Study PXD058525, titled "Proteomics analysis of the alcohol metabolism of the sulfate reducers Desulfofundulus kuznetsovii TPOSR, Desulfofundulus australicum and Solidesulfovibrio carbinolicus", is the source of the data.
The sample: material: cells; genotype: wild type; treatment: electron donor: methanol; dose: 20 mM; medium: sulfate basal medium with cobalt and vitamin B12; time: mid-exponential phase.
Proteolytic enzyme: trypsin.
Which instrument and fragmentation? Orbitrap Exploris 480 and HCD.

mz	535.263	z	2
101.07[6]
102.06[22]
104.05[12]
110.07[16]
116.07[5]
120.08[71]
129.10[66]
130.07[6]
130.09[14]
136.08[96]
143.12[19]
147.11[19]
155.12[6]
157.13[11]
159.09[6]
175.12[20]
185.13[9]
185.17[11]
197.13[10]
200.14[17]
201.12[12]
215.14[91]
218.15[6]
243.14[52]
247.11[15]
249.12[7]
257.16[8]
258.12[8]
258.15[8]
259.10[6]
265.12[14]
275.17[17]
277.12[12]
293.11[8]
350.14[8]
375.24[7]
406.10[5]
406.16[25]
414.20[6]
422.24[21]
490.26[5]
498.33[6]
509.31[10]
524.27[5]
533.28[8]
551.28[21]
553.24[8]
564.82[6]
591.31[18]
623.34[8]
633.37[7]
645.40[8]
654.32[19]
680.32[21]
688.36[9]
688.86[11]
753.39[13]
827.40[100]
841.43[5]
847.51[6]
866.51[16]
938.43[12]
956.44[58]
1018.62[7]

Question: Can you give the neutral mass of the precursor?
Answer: (m/z − 1.00728) × 2 = 1068.511 Da.

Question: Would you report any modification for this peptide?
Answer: No.

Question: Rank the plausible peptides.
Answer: IEFEEFQK
P(correct): 0.90
Other possibilities: none in contention

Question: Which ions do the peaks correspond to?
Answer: 147.11 y1, 275.17 y2, 422.24 y3, 551.28 y4, 680.32 y5, 827.40 y6, 414.20 y6 2+, 956.44 y7, 243.14 b2, 129.10 y1-H2O, 130.09 y1-NH3, 257.16 y2-H2O, 533.28 y4-H2O, 938.43 y7-H2O, 215.14 a2, 249.12 int(EF-CO), 259.10 int(EE), 277.12 int(EF), 406.16 int(EFE), 101.07 Imm-Q, 102.06 Imm-E, 120.08 Imm-F

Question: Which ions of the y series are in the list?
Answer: y1, y2, y3, y4, y5, y6 and y7.

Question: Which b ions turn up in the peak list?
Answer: b2.

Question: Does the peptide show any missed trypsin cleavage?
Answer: None.

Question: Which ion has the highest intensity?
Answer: It is y6 at m/z 827.40: the last 6 residues (FEEFQK), charge 1+.